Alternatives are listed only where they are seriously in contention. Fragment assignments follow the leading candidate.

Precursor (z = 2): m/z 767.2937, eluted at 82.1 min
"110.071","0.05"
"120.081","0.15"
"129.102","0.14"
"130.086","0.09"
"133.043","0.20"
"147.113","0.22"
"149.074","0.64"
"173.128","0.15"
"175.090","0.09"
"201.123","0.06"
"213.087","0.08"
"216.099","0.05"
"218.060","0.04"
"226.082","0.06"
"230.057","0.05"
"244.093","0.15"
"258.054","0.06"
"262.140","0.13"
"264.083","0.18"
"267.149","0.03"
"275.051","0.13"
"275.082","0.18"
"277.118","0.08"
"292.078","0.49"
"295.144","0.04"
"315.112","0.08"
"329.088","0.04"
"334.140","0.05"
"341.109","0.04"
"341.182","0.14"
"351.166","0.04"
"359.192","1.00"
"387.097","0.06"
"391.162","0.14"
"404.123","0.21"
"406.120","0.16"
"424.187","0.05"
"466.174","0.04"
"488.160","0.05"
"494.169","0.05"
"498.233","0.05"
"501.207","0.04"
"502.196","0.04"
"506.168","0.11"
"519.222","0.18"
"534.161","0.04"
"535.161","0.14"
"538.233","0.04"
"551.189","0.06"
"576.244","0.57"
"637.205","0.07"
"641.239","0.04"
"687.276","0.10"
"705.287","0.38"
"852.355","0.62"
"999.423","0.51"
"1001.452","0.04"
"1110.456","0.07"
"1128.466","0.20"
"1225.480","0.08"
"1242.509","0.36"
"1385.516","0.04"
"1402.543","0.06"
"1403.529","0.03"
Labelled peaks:
y1 +K	147.113
y2 +D	262.140
y3 +P	359.192
y4 +C(cam)	519.222
y5 +G	576.244
y6 +E	705.287
y7 +F	852.355
y8 +F	999.423
y9 +E	1128.466
y10 +N	1242.509
y11 +C(cam)	1402.543
b2 +MC(cam)	292.078
b3 +N	406.120
b4 +E	535.161
y1-18	129.102
y1-17	130.086
y3-18	341.182
y4-17	502.196
y6-18	687.276
y9-18	1110.456
y10-17	1225.480
y11-17	1385.516
a2	264.083
int. PD	213.087
int. NE-28	216.099
int. GC(cam)	218.060
int. NE-18	226.082
int. NE	244.093
int. FF-28	267.149
int. C(cam)N	275.082
int. EF	277.118
int. FF	295.144
int. GC(cam)P	315.112
int. FEG	334.140
int. NEF	391.162
int. C(cam)NE	404.123
int. EFF	424.187
int. FEGC(cam)	494.169
int. NEFF	538.233
int. C(cam)NEF	551.189
F immonium	120.081
C(cam) immonium	133.043
Best match: MC(cam)NEFFEGC(cam)PDK
Match probability: 0.99
Elemental formula: C64H92N16O22S3
Theoretical neutral mass: 1532.5734 Da
Intensity explained: 80%
Measured neutral mass: 1532.573 Da
Termini: one end was not made by the enzyme
Order not fixed by the main ion series: none

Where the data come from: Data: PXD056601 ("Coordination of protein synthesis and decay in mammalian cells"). The sample was obtained from Mus musculus. Enzyme used for proteolysis: trypsin. Fragment spectra were generated by HCD and measured on Orbitrap Exploris 480.